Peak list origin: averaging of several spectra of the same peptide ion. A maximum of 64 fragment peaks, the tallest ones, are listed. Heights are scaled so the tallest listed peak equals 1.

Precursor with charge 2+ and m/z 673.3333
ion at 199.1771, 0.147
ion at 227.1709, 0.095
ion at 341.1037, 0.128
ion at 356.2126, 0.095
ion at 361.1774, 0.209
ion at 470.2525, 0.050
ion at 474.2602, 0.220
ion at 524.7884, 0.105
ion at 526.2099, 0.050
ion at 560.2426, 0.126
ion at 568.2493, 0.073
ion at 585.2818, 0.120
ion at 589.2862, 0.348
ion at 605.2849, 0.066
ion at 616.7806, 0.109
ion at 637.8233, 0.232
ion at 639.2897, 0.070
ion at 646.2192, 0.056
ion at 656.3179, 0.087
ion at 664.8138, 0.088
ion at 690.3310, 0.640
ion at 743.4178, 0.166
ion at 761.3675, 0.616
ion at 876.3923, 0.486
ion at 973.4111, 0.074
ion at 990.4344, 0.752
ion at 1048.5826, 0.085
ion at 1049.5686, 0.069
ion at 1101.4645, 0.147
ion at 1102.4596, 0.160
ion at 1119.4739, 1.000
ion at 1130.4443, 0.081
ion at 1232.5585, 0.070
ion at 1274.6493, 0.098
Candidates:
1) LIENDATDIADR 0.99
Monoisotopic mass: 1344.6521 Da; Share of listed intensity explained: 84%; Residues the ladder does not order: A10-R12
Annotated peaks: 199.18 is a2 | 227.17 is b2 | 356.21 is b3 | 361.18 is y3 | 470.25 is b4 | 474.26 is y4 | 560.24 is y10 2+ | 568.25 is b5-NH3 | 585.28 is b5 | 589.29 is y5 | 616.78 is y11 2+ | 639.29 is b6-NH3 | 656.32 is b6 | 664.81 is prec-NH3 2+ | 690.33 is y6 | 761.37 is y7 | 876.39 is y8 | 973.41 is y9-NH3 | 990.43 is y9 | 1101.46 is y10-H2O | 1102.46 is y10-H2O iso1 | 1119.47 is y10 | 1232.56 is y11

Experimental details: Sample species: Zea mays. Which fragmentation method? CID.